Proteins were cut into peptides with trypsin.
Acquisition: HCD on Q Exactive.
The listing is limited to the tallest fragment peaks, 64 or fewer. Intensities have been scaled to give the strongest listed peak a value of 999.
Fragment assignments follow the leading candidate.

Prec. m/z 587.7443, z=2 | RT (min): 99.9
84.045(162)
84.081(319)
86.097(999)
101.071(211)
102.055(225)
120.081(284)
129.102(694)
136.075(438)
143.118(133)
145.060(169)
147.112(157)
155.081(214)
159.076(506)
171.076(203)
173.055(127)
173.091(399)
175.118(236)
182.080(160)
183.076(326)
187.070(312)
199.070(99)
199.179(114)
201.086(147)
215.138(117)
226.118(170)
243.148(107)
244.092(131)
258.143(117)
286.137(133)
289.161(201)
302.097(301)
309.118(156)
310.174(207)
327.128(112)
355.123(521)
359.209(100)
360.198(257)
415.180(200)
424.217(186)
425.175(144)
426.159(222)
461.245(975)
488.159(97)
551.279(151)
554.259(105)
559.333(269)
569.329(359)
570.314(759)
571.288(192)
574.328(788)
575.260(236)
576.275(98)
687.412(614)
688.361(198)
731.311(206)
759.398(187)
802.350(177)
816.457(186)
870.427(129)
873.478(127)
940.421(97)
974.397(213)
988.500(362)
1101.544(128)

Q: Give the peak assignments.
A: 182.080 y(1), 310.174 y(2), 424.217 y(3), 571.288 y(4), 731.311 y(5), 802.350 y(6), 974.397 y(8), 201.086 b(2), 554.259 y(4)-NH3, 183.076 b(2)-H2O, 355.123 b(4)-H2O, 426.159 b(5)-H2O, 102.055 a(1), 173.091 a(2), 244.092 int AGD, 84.045 imm(E-H2O), 84.081 imm(K-NH3), 120.081 imm(F), 136.075 imm(Y)

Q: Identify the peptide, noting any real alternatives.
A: EAGDAC[Carbamidomethyl]FNKY
P(correct): 99%

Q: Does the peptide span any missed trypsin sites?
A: The sequence shows 1: after K9.

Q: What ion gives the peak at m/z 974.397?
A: m/z 974.397 is y(8): the last 8 residues (GDACFNKY), charge 1+.

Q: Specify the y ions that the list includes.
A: y1, y2, y3, y4, y5, y6 and y8.

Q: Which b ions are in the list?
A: b2.